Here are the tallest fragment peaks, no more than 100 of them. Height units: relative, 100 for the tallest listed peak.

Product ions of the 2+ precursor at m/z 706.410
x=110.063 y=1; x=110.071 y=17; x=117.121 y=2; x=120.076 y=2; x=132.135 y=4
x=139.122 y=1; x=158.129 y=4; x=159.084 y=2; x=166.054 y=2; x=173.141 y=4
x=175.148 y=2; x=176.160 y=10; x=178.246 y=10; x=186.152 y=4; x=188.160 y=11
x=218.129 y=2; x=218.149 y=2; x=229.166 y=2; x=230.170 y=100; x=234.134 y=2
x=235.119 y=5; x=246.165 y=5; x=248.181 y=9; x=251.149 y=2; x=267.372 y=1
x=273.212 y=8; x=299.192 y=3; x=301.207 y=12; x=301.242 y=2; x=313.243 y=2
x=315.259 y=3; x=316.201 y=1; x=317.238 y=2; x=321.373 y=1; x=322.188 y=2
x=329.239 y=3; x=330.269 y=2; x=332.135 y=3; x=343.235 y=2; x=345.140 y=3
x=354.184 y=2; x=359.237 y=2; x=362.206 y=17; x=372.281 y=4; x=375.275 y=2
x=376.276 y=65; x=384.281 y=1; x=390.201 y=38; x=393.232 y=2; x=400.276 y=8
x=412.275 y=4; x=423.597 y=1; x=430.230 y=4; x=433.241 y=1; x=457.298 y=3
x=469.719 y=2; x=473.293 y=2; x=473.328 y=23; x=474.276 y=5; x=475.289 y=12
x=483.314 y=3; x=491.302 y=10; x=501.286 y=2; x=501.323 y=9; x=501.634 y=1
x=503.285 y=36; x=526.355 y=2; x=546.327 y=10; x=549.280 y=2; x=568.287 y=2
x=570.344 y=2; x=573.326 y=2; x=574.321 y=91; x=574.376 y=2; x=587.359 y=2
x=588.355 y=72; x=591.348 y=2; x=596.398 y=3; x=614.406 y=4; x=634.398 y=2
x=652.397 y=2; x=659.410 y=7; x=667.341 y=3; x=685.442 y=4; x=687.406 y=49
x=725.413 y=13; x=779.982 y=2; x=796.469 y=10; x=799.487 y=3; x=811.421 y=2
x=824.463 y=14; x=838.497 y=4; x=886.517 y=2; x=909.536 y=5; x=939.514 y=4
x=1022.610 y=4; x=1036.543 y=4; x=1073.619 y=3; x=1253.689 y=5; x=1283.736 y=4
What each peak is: 376.28 y1, 491.30 y2, 588.36 y3, 725.41 y4, 838.50 y5, 909.54 y6, 1022.61 y7, 390.20 b1, 503.29 b2, 574.32 b3, 687.41 b4, 824.46 b5, 1036.54 b7, 473.29 y2-H2O, 474.28 y2-NH3, 570.34 y3-H2O, 362.21 a1, 475.29 a2, 546.33 a3, 659.41 a4, 796.47 a5, 235.12 internal-HP, 251.15 internal-IH, 322.19 internal-AIH, 110.07 H immonium, 230.17 tag ion
Call: [+229.1629]-C[+57.0215]LAIHPDK[+229.1629]
Certainty: 0.99
Could also be: none found
Chemical formula: C57[13C]8H108N14[15N]2O16S | Intensity explained: 70% | Bond coverage: 7 of 7 | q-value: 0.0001 | Residues the ladder does not order: none

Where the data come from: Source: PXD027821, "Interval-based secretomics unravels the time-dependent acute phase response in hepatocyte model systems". Organism of origin: Homo sapiens. Experimental condition: material: secretome (cell culture supernatant). The proteins underwent trypsin digestion. Measurements were performed with Q Exactive as the instrument.